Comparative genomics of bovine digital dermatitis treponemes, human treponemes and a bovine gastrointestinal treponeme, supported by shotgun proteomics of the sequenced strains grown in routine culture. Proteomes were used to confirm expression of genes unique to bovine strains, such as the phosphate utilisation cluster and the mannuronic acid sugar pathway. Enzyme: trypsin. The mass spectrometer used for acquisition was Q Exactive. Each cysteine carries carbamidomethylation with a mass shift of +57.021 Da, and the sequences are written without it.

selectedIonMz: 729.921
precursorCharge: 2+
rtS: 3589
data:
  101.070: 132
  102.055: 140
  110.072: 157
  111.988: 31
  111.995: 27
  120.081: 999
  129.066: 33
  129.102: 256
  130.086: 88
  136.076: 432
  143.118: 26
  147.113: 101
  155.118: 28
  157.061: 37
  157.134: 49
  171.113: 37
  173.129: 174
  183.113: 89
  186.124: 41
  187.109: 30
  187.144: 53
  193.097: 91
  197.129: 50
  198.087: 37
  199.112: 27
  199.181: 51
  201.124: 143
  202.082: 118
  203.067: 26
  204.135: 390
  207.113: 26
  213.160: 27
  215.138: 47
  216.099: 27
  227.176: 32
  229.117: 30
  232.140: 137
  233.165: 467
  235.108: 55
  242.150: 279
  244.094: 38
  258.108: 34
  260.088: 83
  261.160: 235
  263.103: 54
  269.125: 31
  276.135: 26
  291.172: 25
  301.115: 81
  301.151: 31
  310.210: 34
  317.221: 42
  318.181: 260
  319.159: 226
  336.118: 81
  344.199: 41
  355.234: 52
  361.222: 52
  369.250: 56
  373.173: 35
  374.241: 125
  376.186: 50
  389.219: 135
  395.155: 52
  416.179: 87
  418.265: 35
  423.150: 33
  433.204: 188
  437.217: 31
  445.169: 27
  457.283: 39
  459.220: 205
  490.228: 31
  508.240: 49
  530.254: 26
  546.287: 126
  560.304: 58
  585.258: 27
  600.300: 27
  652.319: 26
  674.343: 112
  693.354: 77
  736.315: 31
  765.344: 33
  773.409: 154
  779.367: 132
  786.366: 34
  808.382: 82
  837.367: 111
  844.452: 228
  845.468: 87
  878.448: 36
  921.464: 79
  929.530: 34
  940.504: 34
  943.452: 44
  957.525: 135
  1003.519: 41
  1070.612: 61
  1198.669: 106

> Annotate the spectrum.
immonium F	120.08
a2	233.17
internal LGA	242.15
b3	318.18
y1-H2O	129.10
b2	261.16
y8	844.45
y7	773.41
immonium E	102.06
b4	389.22
y9	957.53
y3	374.24
y6	674.34
y12	1198.67
y1	147.11
y1-NH3	130.09
internal NGE	301.12
y10	1070.61
y5	560.30
internal ALLA	369.25
a4	361.22
internal LGAL	355.23
y9-NH3	940.50

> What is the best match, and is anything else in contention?
1. FLGALLAVNGENLK (99%)

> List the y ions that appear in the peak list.
y1, y3, y5, y6, y7, y8, y9, y10 and y12.

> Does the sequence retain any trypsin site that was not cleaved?
No site was missed.